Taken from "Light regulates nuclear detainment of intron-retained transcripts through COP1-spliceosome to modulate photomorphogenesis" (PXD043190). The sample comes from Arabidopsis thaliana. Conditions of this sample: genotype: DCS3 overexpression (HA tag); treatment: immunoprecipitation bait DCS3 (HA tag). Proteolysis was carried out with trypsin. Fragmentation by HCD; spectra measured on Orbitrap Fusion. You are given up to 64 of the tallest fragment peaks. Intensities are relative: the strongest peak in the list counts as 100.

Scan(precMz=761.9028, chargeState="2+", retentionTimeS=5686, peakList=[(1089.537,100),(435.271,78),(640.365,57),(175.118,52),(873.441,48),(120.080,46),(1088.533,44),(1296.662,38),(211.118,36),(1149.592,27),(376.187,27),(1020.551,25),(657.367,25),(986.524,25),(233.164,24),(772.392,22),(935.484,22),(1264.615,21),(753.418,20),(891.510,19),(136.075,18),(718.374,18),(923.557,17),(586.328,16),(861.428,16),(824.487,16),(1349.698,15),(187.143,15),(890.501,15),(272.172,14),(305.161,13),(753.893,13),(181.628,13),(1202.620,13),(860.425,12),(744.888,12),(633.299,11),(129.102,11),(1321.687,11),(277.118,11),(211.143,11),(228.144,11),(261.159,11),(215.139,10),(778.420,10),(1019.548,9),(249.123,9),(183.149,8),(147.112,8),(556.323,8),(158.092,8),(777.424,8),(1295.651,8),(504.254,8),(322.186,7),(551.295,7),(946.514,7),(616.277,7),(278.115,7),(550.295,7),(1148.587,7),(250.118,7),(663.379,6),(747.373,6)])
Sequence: ARFEELNIDLFR
Assignment confidence: 99%
Also possible: n/a
Modified residues: none
Mass error: -1.9 ppm
Bonds covered: 10 of 11
Taxon: Arabidopsis thaliana
Neutral mass: 1521.791 Da
Stretches of unproven order: A1-R2
What each peak is:
immonium F: 120.080
y1-NH3+: 158.092
y1+: 175.118
b2-NH3+: 211.118
b2+: 228.144
y2-NH3+: 305.161
y2+: 322.186
DLF internal: 376.187
y3+: 435.271
b4+: 504.254
y4+: 550.295
b5-NH3+: 616.277
b5+: 633.299
y5+: 663.379
y6+: 777.424
b7+: 860.425
y7+: 890.501
y8+: 1019.548
b9+: 1088.533
y9+: 1148.587
y10+: 1295.651